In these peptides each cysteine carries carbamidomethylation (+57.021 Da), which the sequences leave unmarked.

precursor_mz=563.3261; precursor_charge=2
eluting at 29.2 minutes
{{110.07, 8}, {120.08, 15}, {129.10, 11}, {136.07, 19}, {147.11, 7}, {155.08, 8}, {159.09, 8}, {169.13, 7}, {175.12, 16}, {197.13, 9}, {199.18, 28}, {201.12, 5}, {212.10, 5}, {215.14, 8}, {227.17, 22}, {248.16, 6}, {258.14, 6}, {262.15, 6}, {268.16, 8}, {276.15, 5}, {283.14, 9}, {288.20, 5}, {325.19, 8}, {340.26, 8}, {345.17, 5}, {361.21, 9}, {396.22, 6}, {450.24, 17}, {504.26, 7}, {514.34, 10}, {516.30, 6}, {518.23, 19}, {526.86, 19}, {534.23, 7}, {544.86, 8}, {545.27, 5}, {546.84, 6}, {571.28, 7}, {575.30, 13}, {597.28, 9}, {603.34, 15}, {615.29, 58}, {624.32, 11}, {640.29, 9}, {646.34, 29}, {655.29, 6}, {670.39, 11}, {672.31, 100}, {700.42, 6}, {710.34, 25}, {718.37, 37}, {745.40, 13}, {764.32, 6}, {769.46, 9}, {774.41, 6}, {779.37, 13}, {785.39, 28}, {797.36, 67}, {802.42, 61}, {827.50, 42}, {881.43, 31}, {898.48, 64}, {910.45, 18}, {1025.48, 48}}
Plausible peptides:
  ILPGVAALDEK [99%]
Error: -5.7 ppm
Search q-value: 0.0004
Source protein: Phosphoglycerate kinase (A6XGS1)
Protein positions: 143-153
Precursor neutral mass: 1124.638 Da
Annotation: y1 = 147.11, y2 = 276.15, y4 = 504.26, y5 = 575.30, y6 = 646.34, y7 = 745.40, y8 = 802.42, y9++ = 450.24, b2 = 227.17, y1-H2O = 129.10, y2-H2O = 258.14, a2 = 199.18
Probably co-isolated: LILIGPPGCGK/2 at m/z 562.83, with b3 = 340.26, y5 = 518.23, y6 = 615.29, y7 = 672.31, y8 = 785.39, y9 = 898.48

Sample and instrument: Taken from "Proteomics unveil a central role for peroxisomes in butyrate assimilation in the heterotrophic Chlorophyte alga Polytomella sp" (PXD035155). Material from Polytomella sp. SAG 198.80 was analysed. Sample conditions: strain: SAG 198.80; material: cells; medium: HAP medium with acetate (1 gC/L); time: exponential growth phase. Proteins were cut into peptides with trypsin. Source instrument: Q Exactive HF.